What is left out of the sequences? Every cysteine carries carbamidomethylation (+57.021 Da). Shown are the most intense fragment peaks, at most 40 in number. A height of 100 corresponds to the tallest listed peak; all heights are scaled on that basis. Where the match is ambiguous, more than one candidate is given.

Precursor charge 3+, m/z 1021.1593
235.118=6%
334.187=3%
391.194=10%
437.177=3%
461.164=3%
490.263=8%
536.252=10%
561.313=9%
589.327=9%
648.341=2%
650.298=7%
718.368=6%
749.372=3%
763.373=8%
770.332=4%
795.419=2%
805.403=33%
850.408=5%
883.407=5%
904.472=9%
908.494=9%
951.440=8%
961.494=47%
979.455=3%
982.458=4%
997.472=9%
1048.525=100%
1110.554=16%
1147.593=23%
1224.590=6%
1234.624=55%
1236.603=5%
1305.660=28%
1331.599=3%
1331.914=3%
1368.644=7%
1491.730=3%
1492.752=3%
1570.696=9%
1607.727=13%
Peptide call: SDPHVNISFINSSGDWASVSGVSEVVTDR
Estimated probability: 99%
Mass error: +4.4 ppm
Explained intensity: 84%
Bonds covered: 19 of 28
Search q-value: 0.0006
Species: Verticillium dahliae
Precursor neutral mass: 3060.456 Da
Order not fixed by the main ion series: S1-H4, N6-I7, S12-D15, T27-R29
Interpreted peaks: {"y10+": 1048.525, "y12+": 1234.624, "y9+": 961.494, "y7+": 805.403, "y13+": 1305.660, "y11+": 1147.593, "b10+": 1110.554, "b5+": 536.252, "y3+": 391.194, "y8+": 904.472, "int PHVNI": 561.313, "b15+": 1570.696, "b9+": 997.472, "y5+": 589.327, "b7+": 763.373, "y4+": 490.263, "y6+": 718.368, "b11+": 1224.590, "int PH": 235.118, "b8+": 850.408, "y14+": 1491.730, "b9-H2O+": 979.455, "b4+": 437.177, "int PHV": 334.187, "int PHVNIS": 648.341}

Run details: The sample was taken from Verticillium dahliae JR2. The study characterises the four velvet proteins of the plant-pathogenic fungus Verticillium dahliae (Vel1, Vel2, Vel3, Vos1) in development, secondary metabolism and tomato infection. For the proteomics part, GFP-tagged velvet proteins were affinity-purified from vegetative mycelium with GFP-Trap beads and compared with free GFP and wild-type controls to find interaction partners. Sample details: strain: JR2; material: mycelium; medium: potato dextrose medium; time: 72 h growth; extract: GFP-Trap affinity pull-down. Digestion enzyme: trypsin. Acquisition was done on Q Exactive HF. Where isotope peaks gave a fragment's charge, it was converted to its singly charged m/z.